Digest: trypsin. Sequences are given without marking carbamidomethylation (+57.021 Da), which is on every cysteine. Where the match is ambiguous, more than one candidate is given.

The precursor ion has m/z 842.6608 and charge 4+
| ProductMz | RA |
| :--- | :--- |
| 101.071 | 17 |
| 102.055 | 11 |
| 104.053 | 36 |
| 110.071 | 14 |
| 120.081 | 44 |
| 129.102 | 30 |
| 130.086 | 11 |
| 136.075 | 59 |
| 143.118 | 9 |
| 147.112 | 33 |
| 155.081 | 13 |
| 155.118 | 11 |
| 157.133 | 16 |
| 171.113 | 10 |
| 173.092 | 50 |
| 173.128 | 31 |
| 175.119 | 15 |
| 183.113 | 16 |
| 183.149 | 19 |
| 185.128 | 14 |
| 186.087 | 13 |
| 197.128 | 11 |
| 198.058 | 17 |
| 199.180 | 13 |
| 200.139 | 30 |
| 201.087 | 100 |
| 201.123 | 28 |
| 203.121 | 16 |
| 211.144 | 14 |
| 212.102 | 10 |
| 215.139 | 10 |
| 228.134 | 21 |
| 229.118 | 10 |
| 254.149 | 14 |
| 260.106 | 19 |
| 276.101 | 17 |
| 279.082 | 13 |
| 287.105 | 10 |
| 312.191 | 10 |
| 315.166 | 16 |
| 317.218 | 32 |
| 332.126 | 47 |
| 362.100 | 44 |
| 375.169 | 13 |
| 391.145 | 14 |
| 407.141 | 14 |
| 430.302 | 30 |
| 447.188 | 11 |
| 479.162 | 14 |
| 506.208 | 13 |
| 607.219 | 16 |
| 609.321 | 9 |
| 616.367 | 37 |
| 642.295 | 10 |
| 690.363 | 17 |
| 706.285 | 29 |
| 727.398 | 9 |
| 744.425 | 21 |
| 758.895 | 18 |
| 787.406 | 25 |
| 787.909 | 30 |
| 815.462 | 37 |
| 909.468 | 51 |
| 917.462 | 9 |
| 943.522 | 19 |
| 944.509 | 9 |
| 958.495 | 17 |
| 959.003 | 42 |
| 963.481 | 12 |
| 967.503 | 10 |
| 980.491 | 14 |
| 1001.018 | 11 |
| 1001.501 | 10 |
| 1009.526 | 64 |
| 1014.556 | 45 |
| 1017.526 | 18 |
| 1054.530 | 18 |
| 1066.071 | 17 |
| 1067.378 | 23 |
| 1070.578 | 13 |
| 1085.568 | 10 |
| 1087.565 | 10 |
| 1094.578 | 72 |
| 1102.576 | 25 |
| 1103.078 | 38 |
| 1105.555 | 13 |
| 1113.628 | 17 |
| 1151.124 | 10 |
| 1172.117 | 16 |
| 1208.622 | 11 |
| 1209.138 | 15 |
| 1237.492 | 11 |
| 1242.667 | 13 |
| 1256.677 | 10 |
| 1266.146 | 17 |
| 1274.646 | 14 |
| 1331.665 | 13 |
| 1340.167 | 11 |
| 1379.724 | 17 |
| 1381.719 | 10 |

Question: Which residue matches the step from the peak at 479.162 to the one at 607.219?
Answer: Between the peaks lies a gap of 128.057, matching glutamine (Q), for which the residue mass is 128.059.

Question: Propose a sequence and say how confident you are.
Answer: AEMM(+15.99)QVMDDIGLTVMLGHHEVAQAQGEIGIK
Estimated probability: 95%

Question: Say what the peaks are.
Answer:
147.11 → y1
317.22 → y3
430.30 → y4
616.37 → y6
744.43 → y7
815.46 → y8
943.52 → y9
1014.56 → y10
1113.63 → y11
1242.67 → y12
1379.72 → y13
690.36 → y13++
758.90 → y14++
787.41 → y15++
909.47 → y17++
959.00 → y18++
1009.53 → y19++
1066.07 → y20++
1094.58 → y21++
1151.12 → y22++
1266.15 → y24++
1331.67 → y25++
201.09 → b2
332.13 → b3
479.16 → b4
607.22 → b5
706.29 → b6
1067.38 → b9
1237.49 → b11
129.10 → y1-H2O
130.09 → y1-NH3
727.40 → y7-NH3
1001.02 → y19-NH3++
1085.57 → y21-H2O++
642.30 → b6-CH4SO
173.09 → a2
143.12 → int(IG-CO)
171.11 → int(IG)
173.13 → int(TV-CO)
183.11 → int(TV-H2O)
186.09 → int(QG)
197.13 → int(LT-H2O)
200.14 → int(QV-CO)
201.12 → int(TV)
215.14 → int(LT)
228.13 → int(QV)
229.12 → int(DI)
276.10 → int(M(+15.99)Q)
279.08 → int(MM(+15.99))
362.10 → int(MDD)
375.17 → int(M(+15.99)QV)
407.14 → int(MM(+15.99)Q)
506.21 → int(MM(+15.99)QV)
101.07 → imm Q
102.06 → imm E
104.05 → imm M
110.07 → imm H
787.91 → y15++ isotope

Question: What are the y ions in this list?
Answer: y1, y3, y4, y6, y7, y8, y9, y10, y11, y12, y13, y14, y15, y17, y18, y19, y20, y21, y22, y24 and y25.

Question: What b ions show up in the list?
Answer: b2, b3, b4, b5, b6, b9 and b11.

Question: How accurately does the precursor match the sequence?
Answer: +1.8 ppm, based on a calculated m/z of 842.6593.